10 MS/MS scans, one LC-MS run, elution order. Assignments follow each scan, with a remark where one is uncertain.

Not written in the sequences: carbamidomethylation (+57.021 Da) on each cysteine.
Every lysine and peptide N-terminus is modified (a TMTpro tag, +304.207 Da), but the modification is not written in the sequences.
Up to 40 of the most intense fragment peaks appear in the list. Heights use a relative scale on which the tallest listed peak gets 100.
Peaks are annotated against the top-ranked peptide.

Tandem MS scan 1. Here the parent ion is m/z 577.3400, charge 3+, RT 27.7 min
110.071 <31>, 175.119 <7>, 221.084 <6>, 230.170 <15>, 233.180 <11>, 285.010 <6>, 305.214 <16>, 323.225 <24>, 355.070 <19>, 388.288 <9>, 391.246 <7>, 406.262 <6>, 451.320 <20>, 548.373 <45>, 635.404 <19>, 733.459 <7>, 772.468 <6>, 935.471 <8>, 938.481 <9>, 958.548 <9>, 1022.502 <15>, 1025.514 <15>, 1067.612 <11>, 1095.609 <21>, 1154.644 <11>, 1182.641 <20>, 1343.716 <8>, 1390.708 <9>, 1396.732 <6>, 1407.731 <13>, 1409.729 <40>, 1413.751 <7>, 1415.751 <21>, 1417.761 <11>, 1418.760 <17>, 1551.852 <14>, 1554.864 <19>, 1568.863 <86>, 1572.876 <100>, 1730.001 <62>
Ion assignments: 451.320 -> y1 +K, 548.373 -> y2 +P, 635.404 -> y3 +S, 1095.609 -> b6, 1182.641 -> b7 +S, 1067.612 -> a6, 1154.644 -> a7, 1730.001 -> prec, 305.214 -> intact tag
Candidate peptides: {"RRIM[Oxidation]SMSPK": "doubtful, 35%", "RRIMSM[Oxidation]SPK": "doubtful, 5%"}
The peaks do not settle the modification site.

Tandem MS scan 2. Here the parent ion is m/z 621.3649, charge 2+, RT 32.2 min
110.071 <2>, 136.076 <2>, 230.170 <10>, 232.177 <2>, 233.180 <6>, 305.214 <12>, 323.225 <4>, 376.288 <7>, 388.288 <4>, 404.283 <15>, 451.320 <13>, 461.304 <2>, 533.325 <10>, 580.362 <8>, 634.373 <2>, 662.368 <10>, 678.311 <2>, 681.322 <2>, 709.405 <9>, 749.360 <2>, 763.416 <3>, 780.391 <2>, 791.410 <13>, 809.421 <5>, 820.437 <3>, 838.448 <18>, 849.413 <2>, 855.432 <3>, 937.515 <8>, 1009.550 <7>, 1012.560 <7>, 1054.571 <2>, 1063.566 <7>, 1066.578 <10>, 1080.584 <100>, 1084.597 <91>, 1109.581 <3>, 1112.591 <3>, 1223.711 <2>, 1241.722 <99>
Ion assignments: none
Candidate peptides: not identified

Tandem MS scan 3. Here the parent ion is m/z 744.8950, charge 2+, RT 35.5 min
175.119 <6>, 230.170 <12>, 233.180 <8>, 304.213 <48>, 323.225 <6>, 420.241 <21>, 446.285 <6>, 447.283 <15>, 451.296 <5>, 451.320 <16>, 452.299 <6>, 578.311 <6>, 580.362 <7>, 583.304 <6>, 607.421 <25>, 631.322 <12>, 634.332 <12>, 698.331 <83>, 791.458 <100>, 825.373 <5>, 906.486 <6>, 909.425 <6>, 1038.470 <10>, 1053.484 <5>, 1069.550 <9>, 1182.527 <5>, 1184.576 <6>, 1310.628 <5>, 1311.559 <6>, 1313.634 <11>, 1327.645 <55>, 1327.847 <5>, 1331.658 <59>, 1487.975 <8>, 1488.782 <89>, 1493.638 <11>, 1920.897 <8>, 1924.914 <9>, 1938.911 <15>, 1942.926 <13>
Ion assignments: none
Candidate peptides: unknown

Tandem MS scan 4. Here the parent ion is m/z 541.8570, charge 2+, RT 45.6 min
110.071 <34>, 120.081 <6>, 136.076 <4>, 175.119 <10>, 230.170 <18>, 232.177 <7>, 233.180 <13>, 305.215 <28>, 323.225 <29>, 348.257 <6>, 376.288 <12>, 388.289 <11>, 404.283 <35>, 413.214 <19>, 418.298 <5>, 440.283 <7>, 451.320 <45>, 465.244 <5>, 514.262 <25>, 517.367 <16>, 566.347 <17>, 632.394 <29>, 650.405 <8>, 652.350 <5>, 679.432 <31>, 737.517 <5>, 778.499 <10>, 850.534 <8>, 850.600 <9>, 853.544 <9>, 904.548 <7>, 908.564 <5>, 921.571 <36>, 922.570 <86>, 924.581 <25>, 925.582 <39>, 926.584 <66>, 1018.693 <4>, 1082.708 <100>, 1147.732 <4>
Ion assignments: none
Candidate peptides: unassigned

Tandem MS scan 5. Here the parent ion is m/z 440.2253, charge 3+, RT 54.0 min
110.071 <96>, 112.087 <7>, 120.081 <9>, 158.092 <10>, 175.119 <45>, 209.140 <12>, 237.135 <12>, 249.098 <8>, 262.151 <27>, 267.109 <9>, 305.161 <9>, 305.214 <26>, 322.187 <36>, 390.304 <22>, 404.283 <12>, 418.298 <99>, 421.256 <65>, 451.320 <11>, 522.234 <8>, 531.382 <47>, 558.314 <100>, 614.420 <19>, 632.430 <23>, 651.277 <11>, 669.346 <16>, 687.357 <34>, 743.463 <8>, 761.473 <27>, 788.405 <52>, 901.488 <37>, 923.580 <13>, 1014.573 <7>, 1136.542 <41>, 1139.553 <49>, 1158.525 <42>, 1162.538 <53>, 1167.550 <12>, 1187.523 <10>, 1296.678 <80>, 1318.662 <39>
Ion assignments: none
Candidate peptides: unidentified

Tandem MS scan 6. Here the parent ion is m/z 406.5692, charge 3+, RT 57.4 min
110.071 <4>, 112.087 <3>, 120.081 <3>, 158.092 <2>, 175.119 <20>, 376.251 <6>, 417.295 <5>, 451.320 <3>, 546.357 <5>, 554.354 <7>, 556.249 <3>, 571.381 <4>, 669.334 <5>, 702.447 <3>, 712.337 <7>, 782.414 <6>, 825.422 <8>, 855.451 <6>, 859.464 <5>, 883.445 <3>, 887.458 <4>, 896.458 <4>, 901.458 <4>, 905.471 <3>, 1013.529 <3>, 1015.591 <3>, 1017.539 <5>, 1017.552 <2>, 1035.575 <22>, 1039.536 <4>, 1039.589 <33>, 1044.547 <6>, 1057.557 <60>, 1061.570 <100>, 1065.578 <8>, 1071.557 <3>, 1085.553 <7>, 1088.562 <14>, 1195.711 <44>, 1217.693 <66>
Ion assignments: none
Candidate peptides: unidentified

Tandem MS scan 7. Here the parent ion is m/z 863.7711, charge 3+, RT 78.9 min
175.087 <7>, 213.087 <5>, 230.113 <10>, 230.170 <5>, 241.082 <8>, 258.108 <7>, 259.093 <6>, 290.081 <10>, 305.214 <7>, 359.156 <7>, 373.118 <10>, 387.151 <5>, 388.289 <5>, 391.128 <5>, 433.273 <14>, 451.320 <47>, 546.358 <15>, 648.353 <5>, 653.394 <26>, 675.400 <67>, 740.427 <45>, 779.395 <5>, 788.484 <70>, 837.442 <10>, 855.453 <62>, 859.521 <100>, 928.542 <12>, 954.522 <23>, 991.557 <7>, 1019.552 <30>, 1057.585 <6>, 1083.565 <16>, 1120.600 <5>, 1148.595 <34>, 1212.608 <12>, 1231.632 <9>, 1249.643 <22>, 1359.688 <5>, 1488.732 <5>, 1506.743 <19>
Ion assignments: none
Candidate peptides: not identified

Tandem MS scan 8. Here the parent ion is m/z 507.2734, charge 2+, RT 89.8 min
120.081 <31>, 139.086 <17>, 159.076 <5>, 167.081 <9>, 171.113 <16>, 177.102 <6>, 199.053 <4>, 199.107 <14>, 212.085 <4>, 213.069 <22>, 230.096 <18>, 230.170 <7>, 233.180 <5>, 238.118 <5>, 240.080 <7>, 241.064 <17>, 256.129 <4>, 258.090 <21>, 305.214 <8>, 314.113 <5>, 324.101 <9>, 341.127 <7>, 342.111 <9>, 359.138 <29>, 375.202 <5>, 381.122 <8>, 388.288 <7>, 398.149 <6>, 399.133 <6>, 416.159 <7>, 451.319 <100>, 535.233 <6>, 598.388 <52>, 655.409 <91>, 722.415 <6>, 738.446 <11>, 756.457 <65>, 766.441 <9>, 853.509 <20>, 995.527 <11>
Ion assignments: none
Candidate peptides: no peptide assigned

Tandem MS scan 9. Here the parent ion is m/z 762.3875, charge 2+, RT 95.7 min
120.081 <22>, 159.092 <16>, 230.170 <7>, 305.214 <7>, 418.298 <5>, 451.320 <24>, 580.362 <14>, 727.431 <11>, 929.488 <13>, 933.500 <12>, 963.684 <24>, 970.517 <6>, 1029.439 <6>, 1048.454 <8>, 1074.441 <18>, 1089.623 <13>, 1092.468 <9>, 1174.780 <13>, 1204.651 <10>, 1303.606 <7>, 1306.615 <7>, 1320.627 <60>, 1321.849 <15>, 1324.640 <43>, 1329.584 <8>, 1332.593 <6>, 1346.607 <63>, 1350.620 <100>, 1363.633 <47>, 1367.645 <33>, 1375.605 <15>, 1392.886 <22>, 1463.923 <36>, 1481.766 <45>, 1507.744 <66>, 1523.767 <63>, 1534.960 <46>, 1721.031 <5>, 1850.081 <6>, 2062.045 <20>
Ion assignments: none
Candidate peptides: no reliable match

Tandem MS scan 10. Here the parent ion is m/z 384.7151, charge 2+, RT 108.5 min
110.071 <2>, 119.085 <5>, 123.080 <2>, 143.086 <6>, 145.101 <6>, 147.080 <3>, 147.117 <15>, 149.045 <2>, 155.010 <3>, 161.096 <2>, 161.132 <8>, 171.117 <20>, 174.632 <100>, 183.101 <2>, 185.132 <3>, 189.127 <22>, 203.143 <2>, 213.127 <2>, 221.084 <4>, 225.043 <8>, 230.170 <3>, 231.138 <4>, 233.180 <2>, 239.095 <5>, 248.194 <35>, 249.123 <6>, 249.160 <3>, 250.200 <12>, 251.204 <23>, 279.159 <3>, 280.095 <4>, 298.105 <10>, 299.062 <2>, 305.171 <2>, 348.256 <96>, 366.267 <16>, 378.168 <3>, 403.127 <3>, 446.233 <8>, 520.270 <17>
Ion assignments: none
Candidate peptides: unassigned

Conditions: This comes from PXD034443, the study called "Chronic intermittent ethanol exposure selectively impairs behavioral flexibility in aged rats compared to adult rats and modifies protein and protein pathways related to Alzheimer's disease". This sample is of Rattus norvegicus origin. Experimental condition: material: hippocampus; time: aged (70 weeks old at start); tmt mix: ethanol gavage and water gavage rats; fraction: 14. Digested with trypsin. Spectra were acquired on Q Exactive HF.